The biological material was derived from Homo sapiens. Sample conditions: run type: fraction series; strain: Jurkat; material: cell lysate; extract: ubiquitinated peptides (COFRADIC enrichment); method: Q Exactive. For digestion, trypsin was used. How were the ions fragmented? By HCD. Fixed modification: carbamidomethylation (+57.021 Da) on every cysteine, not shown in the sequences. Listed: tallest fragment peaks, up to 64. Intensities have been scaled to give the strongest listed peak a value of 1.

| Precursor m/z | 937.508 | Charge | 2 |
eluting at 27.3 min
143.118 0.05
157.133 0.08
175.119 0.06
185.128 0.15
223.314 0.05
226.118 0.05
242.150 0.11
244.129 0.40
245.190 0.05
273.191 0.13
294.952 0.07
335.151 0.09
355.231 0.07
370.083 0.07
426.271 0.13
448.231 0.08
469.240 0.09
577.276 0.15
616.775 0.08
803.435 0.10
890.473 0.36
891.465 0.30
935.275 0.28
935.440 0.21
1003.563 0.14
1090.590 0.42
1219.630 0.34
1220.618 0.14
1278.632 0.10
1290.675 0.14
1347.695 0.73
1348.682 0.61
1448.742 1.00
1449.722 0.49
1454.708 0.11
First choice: (+42.01)-ALAKTGAESISLLELCR
Estimated confidence: strong
Could also be: ALAK(+42.01)TGAESISLLELCR, very weak
Positional isomers that this scan does not fully resolve.
Calculated mass: 1872.9979 Da
From protein: Double-strand-break repair protein rad21 homolog (RAD21, O60216)
Position in protein: 570-586
Protein's organism: Homo sapiens
Observed mass: 1873.001 Da
Residues the ladder does not order: A1-K4
Peak labels (best match):
143.118 0.05 "none"
157.133 0.08 "internal LA-28"
175.119 0.06 "y1"
185.128 0.15 "internal LA"
223.314 0.05 "none"
226.118 0.05 "none"
242.150 0.11 "none"
244.129 0.40 "none"
245.190 0.05 "none"
273.191 0.13 "none"
294.952 0.07 "none"
335.151 0.09 "y2"
355.231 0.07 "none"
370.083 0.07 "none"
426.271 0.13 "b4"
448.231 0.08 "y3"
469.240 0.09 "none"
577.276 0.15 "y4"
616.775 0.08 "none"
803.435 0.10 "y6"
890.473 0.36 "y7"
891.465 0.30 "none"
935.275 0.28 "none"
935.440 0.21 "none"
1003.563 0.14 "y8"
1090.590 0.42 "y9"
1219.630 0.34 "y10"
1220.618 0.14 "none"
1278.632 0.10 "none"
1290.675 0.14 "y11"
1347.695 0.73 "y12"
1348.682 0.61 "none"
1448.742 1.00 "y13"
1449.722 0.49 "none"
1454.708 0.11 "none"